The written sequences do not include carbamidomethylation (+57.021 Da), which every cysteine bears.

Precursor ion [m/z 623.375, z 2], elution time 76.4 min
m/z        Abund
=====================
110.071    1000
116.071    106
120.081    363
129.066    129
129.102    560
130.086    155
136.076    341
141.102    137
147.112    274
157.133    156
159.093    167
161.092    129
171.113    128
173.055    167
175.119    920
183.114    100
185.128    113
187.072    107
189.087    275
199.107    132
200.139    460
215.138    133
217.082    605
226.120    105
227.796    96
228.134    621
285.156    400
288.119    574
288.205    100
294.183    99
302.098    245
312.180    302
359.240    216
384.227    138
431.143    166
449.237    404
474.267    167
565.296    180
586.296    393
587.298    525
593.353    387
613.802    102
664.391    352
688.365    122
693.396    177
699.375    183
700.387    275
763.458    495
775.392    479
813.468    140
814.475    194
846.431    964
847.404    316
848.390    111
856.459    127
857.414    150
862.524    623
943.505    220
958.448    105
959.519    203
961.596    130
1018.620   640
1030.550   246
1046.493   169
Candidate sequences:
1) NLGVVVAPHALR, probability 99%
Mods: none; Formula: C56H96N18O14; Explained intensity: 35%; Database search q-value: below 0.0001; Protein: Large ribosomal subunit protein bL9m (Mrpl9, Q99N94); Precursor neutral mass: 1244.735 Da
Peak identities: y_1 = 175.119; y_2 = 288.205; y_3 = 359.240; y_5 = 593.353; y_6 = 664.391; y_7 = 763.458; y_8 = 862.524; y_9 = 961.596; y_10 = 1018.620; b_2 = 228.134; b_3 = 285.156; b_4 = 384.227; a_2 = 200.139; imm. H = 110.071

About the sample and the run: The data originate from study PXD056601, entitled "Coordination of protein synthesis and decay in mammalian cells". The analysed material came from Mus musculus. Digestion: trypsin. Spectra were recorded on Orbitrap Exploris 480 using HCD fragmentation.